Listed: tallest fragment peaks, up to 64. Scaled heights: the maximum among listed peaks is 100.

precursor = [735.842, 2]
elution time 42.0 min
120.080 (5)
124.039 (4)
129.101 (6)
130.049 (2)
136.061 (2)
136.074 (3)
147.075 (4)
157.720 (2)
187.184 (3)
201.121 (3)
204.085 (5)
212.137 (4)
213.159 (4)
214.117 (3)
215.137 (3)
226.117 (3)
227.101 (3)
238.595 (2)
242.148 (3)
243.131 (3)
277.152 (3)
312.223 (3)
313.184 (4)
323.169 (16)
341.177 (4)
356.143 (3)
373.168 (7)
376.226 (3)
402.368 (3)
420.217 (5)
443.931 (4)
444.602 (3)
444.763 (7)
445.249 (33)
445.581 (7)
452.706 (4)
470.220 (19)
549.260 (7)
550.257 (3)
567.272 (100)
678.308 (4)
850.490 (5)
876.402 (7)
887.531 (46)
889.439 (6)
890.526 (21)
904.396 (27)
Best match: EPEPEPPQPPPQE
Estimated confidence: secure
Not ruled out: n/a
Mods: none
Share of listed intensity explained: 50%
Bond coverage: 6 of 12
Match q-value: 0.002
Residues whose order the peaks leave open: E1-P2, P4-E5, P6-Q8, P11-E13
Fragment ions: y5 567.272 | b8 904.396 | y4 470.220 | int. PPQ 323.169 | y5-H2O 549.260 | y3 373.168 | a8 876.402 | y8 889.439 | int. PPQP 420.217 | y6-NH3 678.308 | int. PQ 226.117 | b2 227.101 | b3 356.143 | y1-H2O 130.049

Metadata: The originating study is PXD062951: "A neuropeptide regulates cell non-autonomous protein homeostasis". Taxonomy: Caenorhabditis elegans. Conditions of this sample: material: whole worms (adult hermaphrodites); time: day 2 of adulthood; medium: liquid culture with E. coli OP50; extract: methanol/water/acetic acid peptide extract, delipidated, size-excluded, C18 desalted. Protease: none. Instrument used: Q Exactive.